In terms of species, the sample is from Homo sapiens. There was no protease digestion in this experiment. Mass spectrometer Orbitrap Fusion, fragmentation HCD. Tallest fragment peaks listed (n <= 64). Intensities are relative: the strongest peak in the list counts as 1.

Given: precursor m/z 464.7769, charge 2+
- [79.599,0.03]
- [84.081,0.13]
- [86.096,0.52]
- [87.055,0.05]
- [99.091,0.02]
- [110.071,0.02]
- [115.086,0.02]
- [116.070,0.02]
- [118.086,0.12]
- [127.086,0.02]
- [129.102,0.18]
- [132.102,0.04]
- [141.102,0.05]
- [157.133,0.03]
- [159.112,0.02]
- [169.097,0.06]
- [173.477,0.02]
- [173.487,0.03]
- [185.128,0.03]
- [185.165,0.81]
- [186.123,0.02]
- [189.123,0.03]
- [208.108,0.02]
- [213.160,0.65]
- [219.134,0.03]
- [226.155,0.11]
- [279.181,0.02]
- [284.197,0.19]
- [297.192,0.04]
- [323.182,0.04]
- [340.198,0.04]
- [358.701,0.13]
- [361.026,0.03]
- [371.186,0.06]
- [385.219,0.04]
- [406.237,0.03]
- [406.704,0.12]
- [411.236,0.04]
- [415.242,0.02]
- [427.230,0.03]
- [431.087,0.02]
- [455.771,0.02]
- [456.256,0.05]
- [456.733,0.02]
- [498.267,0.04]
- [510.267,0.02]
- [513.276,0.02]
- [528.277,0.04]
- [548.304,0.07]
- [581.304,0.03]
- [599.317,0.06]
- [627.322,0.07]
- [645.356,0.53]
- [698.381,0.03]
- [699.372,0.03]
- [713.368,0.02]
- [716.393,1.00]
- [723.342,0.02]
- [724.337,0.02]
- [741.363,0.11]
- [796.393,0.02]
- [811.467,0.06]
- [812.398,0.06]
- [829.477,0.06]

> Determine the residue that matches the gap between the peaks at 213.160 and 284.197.
The residue mass of alanine (A) is 71.037, which matches the gap of 71.037.

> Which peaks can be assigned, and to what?
y1 = 118.086; y2 = 219.134; y5 = 548.304; y6 = 645.356; y6(2+) = 323.182; y7 = 716.393; y7(2+) = 358.701; y8 = 829.477; y8(2+) = 415.242; b2 = 213.160; b3 = 284.197; b8 = 811.467; b8(2+) = 406.237; y7-H2O = 698.381; y7-NH3 = 699.372; a2 = 185.165; precursor-H2O(2+) = 455.771; int AP-CO = 141.102; int IA-CO = 157.133; int AP = 169.097; int IA = 185.128; int PK = 226.155; int APK = 297.192; int PKN = 340.198; int APKN = 411.236; int PKNS = 427.230; int PKNST = 528.277; K-NH3 immonium = 84.081; L/I immonium = 86.096; N immonium = 87.055

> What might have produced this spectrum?
VIAPKNSTV, probability 0.99

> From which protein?
TOM1-like protein 1 (TOM1L1, O75674), residues 187 to 195.

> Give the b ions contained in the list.
b2, b3 and b8.

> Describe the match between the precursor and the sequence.
From the calculated m/z, 464.7767, an error of +0.3 ppm follows.